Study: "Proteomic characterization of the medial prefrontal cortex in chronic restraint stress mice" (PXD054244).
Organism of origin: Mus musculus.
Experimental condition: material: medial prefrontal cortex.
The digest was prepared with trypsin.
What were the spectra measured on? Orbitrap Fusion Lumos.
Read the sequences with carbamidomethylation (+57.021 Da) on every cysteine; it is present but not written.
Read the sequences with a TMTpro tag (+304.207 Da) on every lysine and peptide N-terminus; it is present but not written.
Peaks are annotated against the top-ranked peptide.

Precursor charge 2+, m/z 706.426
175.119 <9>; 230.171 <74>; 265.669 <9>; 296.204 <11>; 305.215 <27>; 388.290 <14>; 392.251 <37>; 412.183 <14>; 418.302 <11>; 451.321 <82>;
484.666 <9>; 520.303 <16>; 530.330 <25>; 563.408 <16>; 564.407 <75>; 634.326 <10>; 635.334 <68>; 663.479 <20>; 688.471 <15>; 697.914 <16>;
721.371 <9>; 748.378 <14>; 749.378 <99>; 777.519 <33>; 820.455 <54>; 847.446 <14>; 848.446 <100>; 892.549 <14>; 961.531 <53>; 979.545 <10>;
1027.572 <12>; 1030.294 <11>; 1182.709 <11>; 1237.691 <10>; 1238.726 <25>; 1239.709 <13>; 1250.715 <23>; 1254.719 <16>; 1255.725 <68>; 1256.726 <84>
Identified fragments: 451.32 is y1 +K; 564.41 is y2 +I; 663.48 is y3 +V; 777.52 is y4 +N; 892.55 is y5 +D; 392.25 is b1 +S; 520.30 is b2 +Q; 635.33 is b3 +D; 749.38 is b4 +N; 848.45 is b5 +V; 961.53 is b6 +I; 820.46 is a5; 697.91 is p-NH3++; 305.22 is cleaved tag
Shortlist:
- SQDNVIK (confident)
Mods: only the fixed ones | Chemical formula: C49[13C]14H108N12[15N]4O19 | Theoretical neutral mass: 1410.8328 Da | From protein: Exportin-2 (Cse1l, Q9ERK4) | Taxon: Mus musculus